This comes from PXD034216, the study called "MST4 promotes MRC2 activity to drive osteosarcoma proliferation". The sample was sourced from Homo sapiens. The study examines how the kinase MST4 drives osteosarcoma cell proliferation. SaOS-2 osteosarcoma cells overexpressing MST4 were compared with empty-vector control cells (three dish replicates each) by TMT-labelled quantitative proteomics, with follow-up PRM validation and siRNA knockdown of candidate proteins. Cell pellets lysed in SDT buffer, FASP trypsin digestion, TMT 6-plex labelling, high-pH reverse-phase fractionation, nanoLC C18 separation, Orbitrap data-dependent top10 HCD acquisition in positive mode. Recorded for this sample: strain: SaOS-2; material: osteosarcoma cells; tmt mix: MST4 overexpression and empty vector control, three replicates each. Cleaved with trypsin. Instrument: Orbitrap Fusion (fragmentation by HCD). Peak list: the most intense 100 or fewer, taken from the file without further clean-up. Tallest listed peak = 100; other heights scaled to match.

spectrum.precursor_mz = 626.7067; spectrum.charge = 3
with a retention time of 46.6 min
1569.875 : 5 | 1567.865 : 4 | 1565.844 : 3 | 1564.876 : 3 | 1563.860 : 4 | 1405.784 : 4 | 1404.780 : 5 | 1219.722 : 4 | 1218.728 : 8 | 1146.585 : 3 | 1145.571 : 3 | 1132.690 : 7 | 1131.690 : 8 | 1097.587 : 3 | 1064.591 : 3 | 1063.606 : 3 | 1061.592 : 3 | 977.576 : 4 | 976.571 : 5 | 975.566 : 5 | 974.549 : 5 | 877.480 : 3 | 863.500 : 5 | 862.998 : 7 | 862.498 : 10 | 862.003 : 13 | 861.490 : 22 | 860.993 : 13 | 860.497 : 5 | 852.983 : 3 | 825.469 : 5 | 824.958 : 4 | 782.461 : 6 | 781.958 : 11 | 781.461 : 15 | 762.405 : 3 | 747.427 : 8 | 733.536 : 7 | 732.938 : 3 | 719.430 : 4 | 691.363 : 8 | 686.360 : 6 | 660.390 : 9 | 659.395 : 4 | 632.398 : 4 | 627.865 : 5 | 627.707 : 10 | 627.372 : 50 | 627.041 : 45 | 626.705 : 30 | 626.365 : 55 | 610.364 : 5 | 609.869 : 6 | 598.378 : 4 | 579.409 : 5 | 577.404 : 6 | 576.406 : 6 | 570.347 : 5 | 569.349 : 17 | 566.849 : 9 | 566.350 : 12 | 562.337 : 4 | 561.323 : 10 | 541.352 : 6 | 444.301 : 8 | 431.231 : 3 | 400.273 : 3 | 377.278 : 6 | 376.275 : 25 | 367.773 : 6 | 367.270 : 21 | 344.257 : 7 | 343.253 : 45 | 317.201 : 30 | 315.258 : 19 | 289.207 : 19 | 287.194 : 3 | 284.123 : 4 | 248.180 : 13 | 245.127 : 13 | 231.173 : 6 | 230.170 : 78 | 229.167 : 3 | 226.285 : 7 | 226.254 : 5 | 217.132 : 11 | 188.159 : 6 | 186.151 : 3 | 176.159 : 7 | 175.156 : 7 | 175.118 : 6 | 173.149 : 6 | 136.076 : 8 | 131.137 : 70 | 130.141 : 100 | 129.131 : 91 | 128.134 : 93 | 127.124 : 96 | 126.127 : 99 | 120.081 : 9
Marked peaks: imm F (120.08) | reporter (126.13) | reporter (127.12) | reporter (128.13) | reporter (129.13) | reporter (130.14) | reporter (131.14) | tag ion (230.17) | tag ion iso1 (231.17) | a1 (289.21) | b1 (317.20) | y2^2 (367.27) | y2^2 iso1 (367.77) | y1 (376.28) | y1 iso1 (377.28) | internal-PFVS (431.23) | b3 (561.32) | y5^2 (566.35) | y5^2 iso1 (566.85) | y6^2 (609.87) | p^3 (626.71) | p^3 iso1 (627.04) | p^3 iso2 (627.37) | p^3 iso3 (627.71) | a4 (632.40) | y7^2 (659.40) | b4 (660.39) | a5 (719.43) | y8^2 (732.94) | y2 (733.54) | b5 (747.43) | y9^2 (781.46) | y9^2 iso1 (781.96) | y9^2 iso2 (782.46) | y5 (1131.69) | y5 iso1 (1132.69) | b8 (1145.57) | y6 (1218.73) | y6 iso1 (1219.72)
Suggested sequence: (+229.16)-SPFVSPWDK(+229.16)K(+229.16), 0.99
Formula: C81[13C]12H143N16[15N]3O21; Monoisotopic mass: 1877.1020 Da; Error: -2.0 ppm; Intensity explained: 69%; Backbone bonds with an ion: 7 of 9; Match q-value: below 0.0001; Protein match: Putative ATP-dependent RNA helicase DHX57 (DHX57, Q6P158); Precursor neutral mass: 1877.098 Da